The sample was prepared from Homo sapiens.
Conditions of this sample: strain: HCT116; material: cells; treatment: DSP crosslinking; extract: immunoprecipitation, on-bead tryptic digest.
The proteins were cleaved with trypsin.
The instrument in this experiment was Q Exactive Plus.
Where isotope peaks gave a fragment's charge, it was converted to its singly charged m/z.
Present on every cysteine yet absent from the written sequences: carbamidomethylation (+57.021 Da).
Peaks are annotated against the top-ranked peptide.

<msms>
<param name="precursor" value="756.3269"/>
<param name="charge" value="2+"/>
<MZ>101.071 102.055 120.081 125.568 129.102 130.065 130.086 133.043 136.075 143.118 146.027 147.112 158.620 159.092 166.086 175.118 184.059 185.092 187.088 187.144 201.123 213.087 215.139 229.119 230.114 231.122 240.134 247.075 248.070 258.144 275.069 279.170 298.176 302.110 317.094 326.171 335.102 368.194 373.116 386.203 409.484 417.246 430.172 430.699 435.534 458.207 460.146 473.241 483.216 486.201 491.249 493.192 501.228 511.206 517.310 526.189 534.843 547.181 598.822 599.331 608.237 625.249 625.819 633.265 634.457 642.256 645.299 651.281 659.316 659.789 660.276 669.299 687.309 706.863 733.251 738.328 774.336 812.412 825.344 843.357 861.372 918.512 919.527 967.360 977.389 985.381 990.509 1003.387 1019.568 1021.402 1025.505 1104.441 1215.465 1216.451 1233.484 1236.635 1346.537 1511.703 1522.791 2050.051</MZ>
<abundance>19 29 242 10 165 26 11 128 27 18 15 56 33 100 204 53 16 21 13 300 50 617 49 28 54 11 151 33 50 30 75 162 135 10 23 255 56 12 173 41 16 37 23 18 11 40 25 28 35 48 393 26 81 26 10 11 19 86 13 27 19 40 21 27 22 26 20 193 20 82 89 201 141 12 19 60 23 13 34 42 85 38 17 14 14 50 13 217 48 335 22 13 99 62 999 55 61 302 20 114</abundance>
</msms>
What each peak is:
166.086 → y1
279.170 → y2
491.249 → y4
651.281 → y5
825.344 → y7
258.144 → b2
386.203 → b3
501.228 → b4
687.309 → b5
774.336 → b6
861.372 → b7
1021.402 → b8
511.206 → b8(2+)
1233.484 → b10
473.241 → y4-H2O
633.265 → y5-H2O
240.134 → b2-H2O
368.194 → b3-H2O
483.216 → b4-H2O
669.299 → b5-H2O
843.357 → b7-H2O
1003.387 → b8-H2O
1215.465 → b10-H2O
1216.451 → b10-NH3
608.237 → b10-H2O(2+)
102.055 → a1
659.316 → a5
185.092 → int(PD-CO)
201.123 → int(DI-CO)
213.087 → int(PD)
229.119 → int(DI)
248.070 → int(SC)
302.110 → int(DW)
326.171 → int(PDI)
335.102 → int(SSC)
373.116 → int(CPD)
430.172 → int(QDW)
460.146 → int(SCPD)
486.201 → int(CPDI)
101.071 → immonium Q
120.081 → immonium F
133.043 → immonium C(cam)
159.092 → immonium W
Sequence: EKQDWSSCPDIF (prob. 99%)
Theoretical neutral mass: 1510.6398 Da | Matched intensity: 68% | Cleavages seen: 9 of 11 | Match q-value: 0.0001 | Protein match: Oxysterol-binding protein 1 (OSBP, P22059) | Residues: 796-807 | Organism: Homo sapiens | Measured neutral mass: 1510.639 Da | Order not shown by the fragments: E1-K2, P9-D10